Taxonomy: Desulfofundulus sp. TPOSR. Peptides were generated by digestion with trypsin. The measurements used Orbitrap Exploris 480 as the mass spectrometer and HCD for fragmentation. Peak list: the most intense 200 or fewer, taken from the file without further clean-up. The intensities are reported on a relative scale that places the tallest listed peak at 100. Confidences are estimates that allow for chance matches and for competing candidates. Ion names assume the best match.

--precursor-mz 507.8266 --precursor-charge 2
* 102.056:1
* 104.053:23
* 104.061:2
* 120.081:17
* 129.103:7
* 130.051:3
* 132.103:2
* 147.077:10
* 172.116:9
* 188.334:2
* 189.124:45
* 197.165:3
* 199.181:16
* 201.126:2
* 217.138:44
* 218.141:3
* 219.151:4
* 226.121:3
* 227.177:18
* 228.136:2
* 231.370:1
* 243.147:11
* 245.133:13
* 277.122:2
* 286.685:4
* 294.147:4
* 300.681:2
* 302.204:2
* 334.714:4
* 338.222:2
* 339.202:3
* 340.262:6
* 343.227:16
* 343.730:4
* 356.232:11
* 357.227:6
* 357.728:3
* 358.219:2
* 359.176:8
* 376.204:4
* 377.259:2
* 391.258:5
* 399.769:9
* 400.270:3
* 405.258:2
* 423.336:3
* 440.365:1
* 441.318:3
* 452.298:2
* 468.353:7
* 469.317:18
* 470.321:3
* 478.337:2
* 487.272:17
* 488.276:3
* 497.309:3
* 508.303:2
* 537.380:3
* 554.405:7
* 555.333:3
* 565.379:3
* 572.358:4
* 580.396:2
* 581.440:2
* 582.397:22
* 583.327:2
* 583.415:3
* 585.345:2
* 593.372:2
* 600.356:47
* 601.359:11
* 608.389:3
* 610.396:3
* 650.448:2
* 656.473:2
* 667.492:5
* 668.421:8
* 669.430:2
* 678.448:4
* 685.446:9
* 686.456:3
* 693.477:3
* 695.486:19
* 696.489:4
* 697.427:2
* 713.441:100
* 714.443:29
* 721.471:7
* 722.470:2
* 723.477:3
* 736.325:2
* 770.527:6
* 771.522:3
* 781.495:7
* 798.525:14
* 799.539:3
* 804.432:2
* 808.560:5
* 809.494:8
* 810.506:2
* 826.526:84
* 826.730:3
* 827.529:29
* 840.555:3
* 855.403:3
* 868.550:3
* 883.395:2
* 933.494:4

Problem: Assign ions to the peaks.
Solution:
| m/z | ion |
|---|---|
| 189.12 | y2 +IG |
| 656.47 | y6 |
| 245.13 | b2 +ML |
| 359.18 | b3 +N |
| 487.27 | b4 +K |
| 600.36 | b5 +I |
| 300.68 | b5^2 |
| 713.44 | b6 +I |
| 357.23 | b6^2 |
| 826.53 | b7 +L |
| 583.33 | b5-17 |
| 809.49 | b7-17 |
| 217.14 | a2 |
| 572.36 | a5 |
| 685.45 | a6 |
| 798.53 | a7 |
| 199.18 | int II-28 |
| 227.18 | int II |
| 228.14 | int LN |
| 243.15 | int NK |
| 340.26 | int IIL |
| 356.23 | int LNK |
| 468.35 | int KIIL |
| 469.32 | int LNKI |
| 104.05 | immonium M |
| 218.14 | a2 isotope |
| 357.73 | b6^2 isotope |
| 470.32 | int LNKI isotope |
| 488.28 | b4 isotope |
| 601.36 | b5 isotope |
| 686.46 | a6 isotope |
| 714.44 | b6 isotope |
| 827.53 | b7 isotope |

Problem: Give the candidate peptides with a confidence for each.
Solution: MLNKIILIG
Conf.: secure
Competing matches: none

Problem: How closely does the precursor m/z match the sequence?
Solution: Theoretical m/z 507.8226; mass error +7.8 ppm.